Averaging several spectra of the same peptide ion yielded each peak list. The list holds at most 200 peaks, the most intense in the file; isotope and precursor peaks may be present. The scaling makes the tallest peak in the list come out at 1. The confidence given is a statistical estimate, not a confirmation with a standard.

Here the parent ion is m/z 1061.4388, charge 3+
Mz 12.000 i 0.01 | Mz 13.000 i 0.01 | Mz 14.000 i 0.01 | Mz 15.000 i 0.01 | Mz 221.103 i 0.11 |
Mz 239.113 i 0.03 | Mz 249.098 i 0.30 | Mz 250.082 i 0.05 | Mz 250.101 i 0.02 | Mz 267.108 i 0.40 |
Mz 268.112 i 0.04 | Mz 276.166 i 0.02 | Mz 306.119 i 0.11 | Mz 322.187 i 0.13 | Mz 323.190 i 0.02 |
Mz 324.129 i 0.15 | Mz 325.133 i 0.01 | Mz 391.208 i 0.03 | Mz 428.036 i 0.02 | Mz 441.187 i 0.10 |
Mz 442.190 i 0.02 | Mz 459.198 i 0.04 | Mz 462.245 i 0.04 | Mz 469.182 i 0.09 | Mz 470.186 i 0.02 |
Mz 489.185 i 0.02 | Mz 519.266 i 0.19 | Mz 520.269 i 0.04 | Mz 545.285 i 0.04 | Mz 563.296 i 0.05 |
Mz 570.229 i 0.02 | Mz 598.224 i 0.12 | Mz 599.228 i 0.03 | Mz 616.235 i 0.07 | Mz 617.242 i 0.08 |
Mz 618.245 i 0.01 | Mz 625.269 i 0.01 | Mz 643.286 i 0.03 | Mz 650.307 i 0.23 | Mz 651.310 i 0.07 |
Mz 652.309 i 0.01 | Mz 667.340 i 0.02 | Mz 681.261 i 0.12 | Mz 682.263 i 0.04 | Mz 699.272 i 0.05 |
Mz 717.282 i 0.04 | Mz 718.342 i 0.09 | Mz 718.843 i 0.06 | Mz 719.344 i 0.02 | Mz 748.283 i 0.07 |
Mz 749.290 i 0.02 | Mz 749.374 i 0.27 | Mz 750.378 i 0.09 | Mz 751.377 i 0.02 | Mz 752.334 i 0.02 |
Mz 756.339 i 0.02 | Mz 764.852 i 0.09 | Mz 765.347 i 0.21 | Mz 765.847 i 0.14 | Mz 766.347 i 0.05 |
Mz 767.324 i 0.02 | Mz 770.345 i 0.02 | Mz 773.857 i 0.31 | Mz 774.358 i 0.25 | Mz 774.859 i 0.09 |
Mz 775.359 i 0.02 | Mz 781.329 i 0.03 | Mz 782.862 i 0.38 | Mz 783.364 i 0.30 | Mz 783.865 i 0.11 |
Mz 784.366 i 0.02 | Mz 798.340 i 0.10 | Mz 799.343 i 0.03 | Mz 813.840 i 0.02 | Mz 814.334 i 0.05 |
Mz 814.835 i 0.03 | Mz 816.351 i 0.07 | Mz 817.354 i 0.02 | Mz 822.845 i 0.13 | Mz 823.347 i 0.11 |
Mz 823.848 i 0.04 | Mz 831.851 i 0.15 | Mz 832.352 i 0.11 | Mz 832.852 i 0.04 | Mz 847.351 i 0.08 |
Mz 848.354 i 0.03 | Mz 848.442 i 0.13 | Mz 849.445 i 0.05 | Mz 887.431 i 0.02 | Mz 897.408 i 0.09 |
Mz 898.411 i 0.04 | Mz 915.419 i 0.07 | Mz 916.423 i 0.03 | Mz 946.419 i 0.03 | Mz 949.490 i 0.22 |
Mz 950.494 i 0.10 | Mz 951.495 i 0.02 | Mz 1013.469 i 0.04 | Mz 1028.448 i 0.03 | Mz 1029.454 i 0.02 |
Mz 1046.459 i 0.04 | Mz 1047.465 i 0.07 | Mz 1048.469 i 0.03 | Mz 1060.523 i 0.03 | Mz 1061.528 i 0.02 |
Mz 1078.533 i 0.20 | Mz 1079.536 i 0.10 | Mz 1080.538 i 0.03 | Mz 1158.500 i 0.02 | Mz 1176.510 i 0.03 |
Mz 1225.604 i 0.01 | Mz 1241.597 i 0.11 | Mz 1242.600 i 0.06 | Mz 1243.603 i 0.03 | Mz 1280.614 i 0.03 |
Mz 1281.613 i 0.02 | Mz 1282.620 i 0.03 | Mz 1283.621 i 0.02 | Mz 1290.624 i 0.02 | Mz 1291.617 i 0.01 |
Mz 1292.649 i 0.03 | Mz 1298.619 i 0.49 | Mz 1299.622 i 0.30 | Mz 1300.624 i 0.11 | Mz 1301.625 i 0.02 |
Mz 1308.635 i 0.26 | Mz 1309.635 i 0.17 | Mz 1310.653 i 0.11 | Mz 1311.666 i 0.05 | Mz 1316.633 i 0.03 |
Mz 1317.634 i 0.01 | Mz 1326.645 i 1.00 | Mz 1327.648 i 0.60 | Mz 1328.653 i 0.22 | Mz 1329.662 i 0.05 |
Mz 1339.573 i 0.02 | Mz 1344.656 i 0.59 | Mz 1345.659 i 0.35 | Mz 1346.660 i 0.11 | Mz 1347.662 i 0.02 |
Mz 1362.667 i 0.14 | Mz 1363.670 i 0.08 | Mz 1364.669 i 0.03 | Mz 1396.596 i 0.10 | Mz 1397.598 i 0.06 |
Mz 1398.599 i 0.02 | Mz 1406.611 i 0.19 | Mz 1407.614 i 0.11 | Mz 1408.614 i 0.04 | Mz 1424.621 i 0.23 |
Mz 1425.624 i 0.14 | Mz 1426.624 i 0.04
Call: VS[Phospho]VSEIY[Phospho]QYYKEHGYETVVMGAS[Phospho]FR
Chance of being right: 15%
Alternatives: VSVS[Phospho]EIY[Phospho]QYYKEHGYETVVMGAS[Phospho]FR (15%); VS[Phospho]VS[Phospho]EIYQYYKEHGYETVVMGAS[Phospho]FR (15%); VSVS[Phospho]EIYQY[Phospho]YKEHGYETVVMGAS[Phospho]FR (10%); another sequence or form (45%)
Peak identities (best match):
ion	m/z
y2	322.187
y3	489.185
y5	617.242
y6	748.283
y7	847.351
y8	946.419
y9	1047.465
y10	1176.510
y11	1339.573
y12	1396.596
y13^2	767.324
y14^2	831.851
y3-H3PO4	391.208
y4-H3PO4	462.245
y5-H3PO4	519.266
y6-H3PO4	650.307
y7-H3PO4	749.374
y8-H3PO4	848.442
y9-H3PO4	949.490
y10-H3PO4	1078.533
y10-H2O	1158.500
y11-H3PO4	1241.597
y12-H3PO4	1298.619
y13-H3PO4^2	718.342
y14-H3PO4^2	782.862
y14-H2O^2	822.845
int. EHG-H2O	306.119
int. EHG	324.129
y2 iso1	323.190
int. EHG iso1	325.133
y5-H3PO4 iso1	520.269
y5 iso1	618.245
y6-H3PO4 iso1	651.310
y6-H3PO4 iso2	652.309
y13-H3PO4^2 iso1	718.843
y13-H3PO4^2 iso2	719.344
y6 iso1	749.290
y7-H3PO4 iso1	750.378
y7-H3PO4 iso2	751.377
y14-H3PO4^2 iso1	783.364
y14-H3PO4^2 iso2	783.865
y14-H3PO4^2 iso3	784.366
y14-H2O^2 iso1	823.347
y14-H2O^2 iso2	823.848
y14^2 iso1	832.352
y14^2 iso2	832.852
y7 iso1	848.354
y8-H3PO4 iso1	849.445
y9-H3PO4 iso1	950.494
y9-H3PO4 iso2	951.495
y9 iso1	1048.469
y10-H3PO4 iso1	1079.536
y10-H3PO4 iso2	1080.538
y11-H3PO4 iso1	1242.600
y11-H3PO4 iso2	1243.603
y12-H3PO4 iso1	1299.622
y12-H3PO4 iso2	1300.624
y12-H3PO4 iso3	1301.625
y12 iso1	1397.598
y12 iso2	1398.599

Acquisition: The sample was prepared from Escherichia coli. The fragments were produced by HCD.